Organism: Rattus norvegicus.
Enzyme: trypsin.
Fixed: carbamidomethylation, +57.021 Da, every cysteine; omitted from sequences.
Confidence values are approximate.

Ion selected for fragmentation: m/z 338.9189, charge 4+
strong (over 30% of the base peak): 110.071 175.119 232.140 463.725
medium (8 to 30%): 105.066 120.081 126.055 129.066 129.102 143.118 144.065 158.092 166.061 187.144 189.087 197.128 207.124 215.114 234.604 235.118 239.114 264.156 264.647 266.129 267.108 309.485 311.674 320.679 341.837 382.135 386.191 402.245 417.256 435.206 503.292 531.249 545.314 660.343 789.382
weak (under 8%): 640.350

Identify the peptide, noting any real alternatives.
  DTLPHEDQGKGR - 0.99

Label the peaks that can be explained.
* 110.071 = immonium H
* 158.092 = y1-NH3
* 175.119 = y1
* 189.087 = a2
* 207.124 = int(PH-CO)
* 215.114 = y2-NH3
* 232.140 = y2
* 235.118 = int(PH)
* 239.114 = int(HE-CO)
* 264.647 = y5-NH3++
* 267.108 = int(HE)
* 309.485 = y8+++
* 341.837 = y9+++
* 382.135 = int(HED)
* 386.191 = y7-H2O++
* 417.256 = y4
* 463.725 = y8++
* 545.314 = y5
* 660.343 = y6
* 789.382 = y7

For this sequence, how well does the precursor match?
Error -1.1 ppm vs. calculated m/z 338.9193.

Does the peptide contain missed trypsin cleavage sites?
1 (after K10).